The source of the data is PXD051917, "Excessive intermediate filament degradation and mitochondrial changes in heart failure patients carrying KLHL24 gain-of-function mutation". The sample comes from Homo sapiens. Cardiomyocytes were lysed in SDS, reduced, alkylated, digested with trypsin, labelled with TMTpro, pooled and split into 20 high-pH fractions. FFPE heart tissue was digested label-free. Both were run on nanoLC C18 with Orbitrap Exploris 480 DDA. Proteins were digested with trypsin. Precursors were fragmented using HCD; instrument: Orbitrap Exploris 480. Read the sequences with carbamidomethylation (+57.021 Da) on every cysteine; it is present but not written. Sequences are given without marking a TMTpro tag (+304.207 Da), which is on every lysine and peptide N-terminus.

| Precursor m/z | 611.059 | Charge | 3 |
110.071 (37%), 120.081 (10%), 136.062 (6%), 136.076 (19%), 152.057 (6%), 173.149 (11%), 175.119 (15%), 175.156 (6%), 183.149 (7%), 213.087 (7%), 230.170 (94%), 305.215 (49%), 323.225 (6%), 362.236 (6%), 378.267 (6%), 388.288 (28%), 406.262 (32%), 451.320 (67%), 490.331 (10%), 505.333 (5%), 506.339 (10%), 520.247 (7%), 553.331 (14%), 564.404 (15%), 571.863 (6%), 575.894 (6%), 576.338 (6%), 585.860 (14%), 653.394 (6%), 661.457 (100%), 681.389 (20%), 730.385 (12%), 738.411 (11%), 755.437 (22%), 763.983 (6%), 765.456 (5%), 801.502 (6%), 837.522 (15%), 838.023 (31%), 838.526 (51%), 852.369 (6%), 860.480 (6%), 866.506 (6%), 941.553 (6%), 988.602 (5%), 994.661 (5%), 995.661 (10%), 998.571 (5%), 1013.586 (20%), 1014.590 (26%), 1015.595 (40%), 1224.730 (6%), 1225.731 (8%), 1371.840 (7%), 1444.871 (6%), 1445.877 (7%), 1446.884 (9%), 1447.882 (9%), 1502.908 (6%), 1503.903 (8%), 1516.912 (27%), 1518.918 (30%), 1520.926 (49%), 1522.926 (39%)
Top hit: TFQGKPIK
Probability: 0.99
Next best: -
Formula: C67[13C]21H146N14[15N]6O20 | Intensity explained: 31% | Backbone bonds with an ion: 7 of 7 | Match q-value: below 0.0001 | Neutral mass: 1830.155 Da
Peaks accounted for:
ion	m/z
immonium F	120.081
tag ion	305.215
a1	378.267
b1	406.262
y1	451.320
b2	553.331
y2	564.404
y5^2	575.894
b5^2	585.860
a3	653.394
y3	661.457
b3	681.389
b4	738.411
internal-FQGK	765.456